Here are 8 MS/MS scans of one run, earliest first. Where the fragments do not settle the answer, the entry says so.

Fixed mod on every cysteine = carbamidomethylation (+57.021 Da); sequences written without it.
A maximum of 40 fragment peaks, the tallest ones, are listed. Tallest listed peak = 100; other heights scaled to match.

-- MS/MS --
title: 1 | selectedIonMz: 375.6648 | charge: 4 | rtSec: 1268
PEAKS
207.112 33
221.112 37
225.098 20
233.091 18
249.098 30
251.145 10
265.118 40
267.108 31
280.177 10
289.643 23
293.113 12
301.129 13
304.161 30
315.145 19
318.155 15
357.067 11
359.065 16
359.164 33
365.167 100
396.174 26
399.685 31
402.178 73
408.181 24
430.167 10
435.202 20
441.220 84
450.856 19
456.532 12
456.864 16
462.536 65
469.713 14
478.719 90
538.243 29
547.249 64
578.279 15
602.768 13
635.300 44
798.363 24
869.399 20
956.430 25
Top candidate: [Carbamyl]-AYEHSAYGHHER (near certain)
Source protein: Msx2-interacting protein (SPEN, Q96T58)
Location: 143-154
Residues whose order the peaks leave open: E11-R12
Assignments: 304.161 -> y2, 441.220 -> y3, 221.112 -> y3^2, 578.279 -> y4, 289.643 -> y4^2, 635.300 -> y5, 318.155 -> y5^2, 798.363 -> y6, 399.685 -> y6^2, 869.399 -> y7, 435.202 -> y7^2, 956.430 -> y8, 478.719 -> y8^2, 547.249 -> y9^2, 365.167 -> y9^3, 408.181 -> y10^3, 462.536 -> y11^3, 469.713 -> y8-H2O^2, 538.243 -> y9-H2O^2, 602.768 -> y10-H2O^2, 225.098 -> int(HS), 249.098 -> int(EH-H2O), 265.118 -> int(YE-CO), 267.108 -> int(EH), 293.113 -> int(YE)

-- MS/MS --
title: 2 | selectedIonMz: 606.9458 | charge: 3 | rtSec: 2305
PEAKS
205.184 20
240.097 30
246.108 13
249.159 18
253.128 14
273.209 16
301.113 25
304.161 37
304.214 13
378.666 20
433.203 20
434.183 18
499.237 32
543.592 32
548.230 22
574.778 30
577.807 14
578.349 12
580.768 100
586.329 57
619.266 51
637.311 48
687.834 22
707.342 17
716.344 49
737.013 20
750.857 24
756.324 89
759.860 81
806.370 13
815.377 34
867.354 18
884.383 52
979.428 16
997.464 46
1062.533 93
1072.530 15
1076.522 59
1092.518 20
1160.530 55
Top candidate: [Carbamyl]-EQSGTIYLQHADEER (near certain)
Source protein: Nuclear pore glycoprotein p62 (NUP62, P37198)
Location: 416-430
Residues whose order the peaks leave open: E1-Q2, E14-R15
Assignments: 304.161 -> y2, 433.203 -> y3, 548.230 -> y4, 619.266 -> y5, 756.324 -> y6, 378.666 -> y6^2, 884.383 -> y7, 997.464 -> y8, 499.237 -> y8^2, 1160.530 -> y9, 580.768 -> y9^2, 637.311 -> y10^2, 687.834 -> y11^2, 716.344 -> y12^2, 759.860 -> y13^2, 301.113 -> b2, 867.354 -> y7-NH3, 434.183 -> y7-NH3^2, 707.342 -> y12-H2O^2, 750.857 -> y13-H2O^2, 815.377 -> y14-NH3^2, 246.108 -> int(SGT)

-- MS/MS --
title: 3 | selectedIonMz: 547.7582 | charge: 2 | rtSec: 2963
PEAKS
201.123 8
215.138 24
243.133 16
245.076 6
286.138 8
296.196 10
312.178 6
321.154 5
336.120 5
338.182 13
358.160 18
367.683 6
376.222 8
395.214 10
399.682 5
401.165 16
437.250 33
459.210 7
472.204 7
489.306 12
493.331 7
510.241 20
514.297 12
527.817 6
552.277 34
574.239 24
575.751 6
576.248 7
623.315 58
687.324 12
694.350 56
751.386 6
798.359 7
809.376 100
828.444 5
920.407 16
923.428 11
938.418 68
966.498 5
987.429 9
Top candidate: [Carbamyl]-LEDAADVYR (near certain)
Source protein: N-alpha-acetyltransferase 15, NatA auxiliary subunit (NAA15, Q9BXJ9)
Location: 240-248
Residues whose order the peaks leave open: none
Assignments: 338.182 -> y2, 437.250 -> y3, 552.277 -> y4, 623.315 -> y5, 694.350 -> y6, 809.376 -> y7, 938.418 -> y8, 286.138 -> b2, 401.165 -> b3, 472.204 -> b4, 920.407 -> b8, 321.154 -> y2-NH3, 245.076 -> int(ED)

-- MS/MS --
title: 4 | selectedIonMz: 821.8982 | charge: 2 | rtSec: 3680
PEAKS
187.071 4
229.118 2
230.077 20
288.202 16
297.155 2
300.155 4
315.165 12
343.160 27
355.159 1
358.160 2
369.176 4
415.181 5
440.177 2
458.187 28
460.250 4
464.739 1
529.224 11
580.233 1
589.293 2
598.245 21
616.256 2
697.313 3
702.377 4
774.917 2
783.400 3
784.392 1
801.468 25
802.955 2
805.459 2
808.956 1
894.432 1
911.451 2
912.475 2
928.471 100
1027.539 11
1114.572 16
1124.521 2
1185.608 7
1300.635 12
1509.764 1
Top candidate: [Carbamyl]-GEIDASVPELEGDLR (near certain)
Source protein: Neuroblast differentiation-associated protein AHNAK (AHNAK, Q09666)
Location: 1797-1811
Residues whose order the peaks leave open: G1-E2, P8-E9, G12-D13, L14-R15
Assignments: 288.202 -> y2, 460.250 -> y4, 589.293 -> y5, 702.377 -> y6, 928.471 -> y8, 464.739 -> y8^2, 1027.539 -> y9, 1114.572 -> y10, 1185.608 -> y11, 1300.635 -> y12, 230.077 -> b2, 343.160 -> b3, 458.187 -> b4, 529.224 -> b5, 616.256 -> b6, 911.451 -> y8-NH3, 440.177 -> b4-H2O, 598.245 -> b6-H2O, 697.313 -> b7-H2O, 315.165 -> a3, 187.071 -> int(DA), 229.118 -> int(ID), 300.155 -> int(IDA), 358.160 -> int(EID), 415.181 -> int(LEGD)

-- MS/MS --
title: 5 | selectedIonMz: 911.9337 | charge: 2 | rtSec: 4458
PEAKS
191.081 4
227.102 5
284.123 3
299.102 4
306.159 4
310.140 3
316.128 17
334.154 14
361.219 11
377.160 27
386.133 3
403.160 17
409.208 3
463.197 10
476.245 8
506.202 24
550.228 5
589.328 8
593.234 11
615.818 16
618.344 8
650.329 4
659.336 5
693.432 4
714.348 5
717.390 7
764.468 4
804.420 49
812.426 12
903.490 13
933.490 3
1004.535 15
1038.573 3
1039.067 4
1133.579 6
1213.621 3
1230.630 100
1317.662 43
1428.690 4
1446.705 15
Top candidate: [Carbamyl]-FWESPETVSQLDSVR (near certain)
Source protein: SWI/SNF complex subunit SMARCC1 (SMARCC1, Q92922)
Location: 42-56
Residues whose order the peaks leave open: S13-R15
Assignments: 361.219 -> y3, 476.245 -> y4, 589.328 -> y5, 717.390 -> y6, 804.420 -> y7, 903.490 -> y8, 1004.535 -> y9, 1133.579 -> y10, 1230.630 -> y11, 615.818 -> y11^2, 1317.662 -> y12, 659.336 -> y12^2, 1446.705 -> y13, 191.081 -> b1, 377.160 -> b2, 506.202 -> b3, 593.234 -> b4, 650.329 -> y12-H2O^2, 1428.690 -> y13-H2O, 227.102 -> int(PE), 316.128 -> int(WE), 403.160 -> int(WES)

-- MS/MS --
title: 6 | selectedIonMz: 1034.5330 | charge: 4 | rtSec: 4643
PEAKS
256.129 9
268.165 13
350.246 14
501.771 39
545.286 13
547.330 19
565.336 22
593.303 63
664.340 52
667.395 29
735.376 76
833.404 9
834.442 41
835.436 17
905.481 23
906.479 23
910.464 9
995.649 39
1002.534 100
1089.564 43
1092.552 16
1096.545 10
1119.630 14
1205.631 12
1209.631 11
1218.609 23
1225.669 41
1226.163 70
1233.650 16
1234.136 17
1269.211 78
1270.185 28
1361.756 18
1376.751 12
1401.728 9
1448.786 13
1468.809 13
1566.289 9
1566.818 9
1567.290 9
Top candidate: [Acetyl]-LPEEWSQWLGGSSWPGYVRPLPPAAIESPAVAAPAYSR (toss-up)
Assignments: 593.303 -> y5, 664.340 -> y6, 735.376 -> y7, 834.442 -> y8, 905.481 -> y9, 1002.534 -> y10, 501.771 -> y10^2, 1089.564 -> y11, 545.286 -> y11^2, 1218.609 -> y12, 1225.669 -> y24^2, 256.129 -> int(SPA), 268.165 -> int(PAV), 906.479 -> y9 13C, 1226.163 -> y24^2 13C

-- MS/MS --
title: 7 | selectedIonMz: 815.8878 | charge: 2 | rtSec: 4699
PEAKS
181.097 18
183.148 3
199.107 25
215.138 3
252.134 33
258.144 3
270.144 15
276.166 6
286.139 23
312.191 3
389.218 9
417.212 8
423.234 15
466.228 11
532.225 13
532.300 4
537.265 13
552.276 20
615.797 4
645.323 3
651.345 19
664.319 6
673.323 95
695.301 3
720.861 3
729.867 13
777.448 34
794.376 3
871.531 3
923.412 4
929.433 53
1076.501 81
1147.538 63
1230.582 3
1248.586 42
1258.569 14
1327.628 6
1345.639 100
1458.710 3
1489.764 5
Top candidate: [Carbamyl]-ELPTAFDYVEFTR (near certain)
Source protein: Spectrin alpha chain, non-erythrocytic 1 (SPTAN1, Q13813)
Location: 2455-2467
Residues whose order the peaks leave open: D7-Y8, T12-R13
Assignments: 276.166 -> y2, 423.234 -> y3, 552.276 -> y4, 651.345 -> y5, 929.433 -> y7, 1076.501 -> y8, 1147.538 -> y9, 1248.586 -> y10, 1345.639 -> y11, 673.323 -> y11^2, 1458.710 -> y12, 729.867 -> y12^2, 286.139 -> b2, 1230.582 -> y10-H2O, 615.797 -> y10-H2O^2, 1327.628 -> y11-H2O, 664.319 -> y11-H2O^2, 720.861 -> y12-H2O^2, 466.228 -> b4-H2O, 537.265 -> b5-H2O, 258.144 -> a2, 181.097 -> int(PT-H2O), 199.107 -> int(PT), 252.134 -> int(PTA-H2O), 270.144 -> int(PTA), 312.191 -> int(LPT), 417.212 -> int(PTAF), 695.301 -> int(PTAFDY)

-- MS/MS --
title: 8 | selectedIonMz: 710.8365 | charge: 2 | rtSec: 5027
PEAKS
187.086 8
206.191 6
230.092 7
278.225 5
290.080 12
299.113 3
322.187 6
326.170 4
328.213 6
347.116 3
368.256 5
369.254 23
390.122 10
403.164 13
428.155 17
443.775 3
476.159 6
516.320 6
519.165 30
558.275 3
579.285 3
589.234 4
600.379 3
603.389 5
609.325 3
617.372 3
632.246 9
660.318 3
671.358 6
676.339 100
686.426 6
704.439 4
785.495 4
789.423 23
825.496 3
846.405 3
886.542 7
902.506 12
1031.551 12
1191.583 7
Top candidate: [Carbamyl]-WCELIPGAEFR (near certain)
Source protein: Translation initiation factor eIF2 assembly protein (CDC123, O75794)
Location: 169-179
Residues whose order the peaks leave open: G7-E9, F10-R11
Assignments: 322.187 -> y2, 579.285 -> y5, 676.339 -> y6, 789.423 -> y7, 902.506 -> y8, 1031.551 -> y9, 1191.583 -> y10, 230.092 -> b1, 390.122 -> b2, 519.165 -> b3, 632.246 -> b4, 290.080 -> int(CE), 403.164 -> int(CEL)

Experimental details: The sample is from Homo sapiens. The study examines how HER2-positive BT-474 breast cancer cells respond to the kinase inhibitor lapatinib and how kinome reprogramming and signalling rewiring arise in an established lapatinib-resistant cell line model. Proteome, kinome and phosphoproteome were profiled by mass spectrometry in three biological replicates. Experimental condition: strain: BT-474; material: cultured breast cancer cells; extract: full proteome, hydrophilic strong anion exchange fractionation; fraction: 20. Proteolytic enzyme: trypsin. Precursor fragmentation: HCD.